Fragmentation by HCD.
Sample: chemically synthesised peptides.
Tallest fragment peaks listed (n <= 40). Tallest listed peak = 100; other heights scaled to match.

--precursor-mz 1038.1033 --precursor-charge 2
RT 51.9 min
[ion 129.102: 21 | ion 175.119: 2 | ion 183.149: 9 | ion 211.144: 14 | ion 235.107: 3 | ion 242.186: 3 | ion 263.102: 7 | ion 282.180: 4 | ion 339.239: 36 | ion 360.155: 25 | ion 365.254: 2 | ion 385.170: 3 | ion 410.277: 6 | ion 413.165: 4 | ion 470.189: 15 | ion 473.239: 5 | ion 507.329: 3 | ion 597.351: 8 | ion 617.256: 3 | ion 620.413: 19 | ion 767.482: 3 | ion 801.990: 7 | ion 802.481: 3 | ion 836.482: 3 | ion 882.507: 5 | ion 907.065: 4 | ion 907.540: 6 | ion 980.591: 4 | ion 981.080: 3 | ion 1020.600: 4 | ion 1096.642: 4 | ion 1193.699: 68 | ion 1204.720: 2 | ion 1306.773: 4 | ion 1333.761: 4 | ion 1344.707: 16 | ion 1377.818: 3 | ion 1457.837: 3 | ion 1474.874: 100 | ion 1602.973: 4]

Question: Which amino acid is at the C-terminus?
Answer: Arginine, i.e. R.

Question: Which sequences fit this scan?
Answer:
1. DFPLKPALPPASLAVAAIQR - 99%

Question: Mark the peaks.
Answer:
175.119: y1
183.149: internal PL-CO
211.144: internal PL
235.107: a2
242.186: internal LK
263.102: b2
282.180: internal PAL
339.239: internal PLK
360.155: b3
410.277: internal LKPA
473.239: b4
507.329: internal PLKPA
597.351: y12++
620.413: internal PLKPAL
801.990: y16++
882.507: b8
980.591: y19++
1096.642: y11
1193.699: y12
1306.773: y13
1377.818: y14
1457.837: y15-NH3
1474.874: y15
1602.973: y16

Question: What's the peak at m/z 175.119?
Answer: The ion y1 gives the peak at m/z 175.119; it corresponds to the last residue (R), charge 1+.

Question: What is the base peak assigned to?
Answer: m/z 1474.874, ion y15, the last 15 residues (PALPPASLAVAAIQR), charge 1+.

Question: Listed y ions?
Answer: y1, y11, y12, y13, y14, y15, y16 and y19.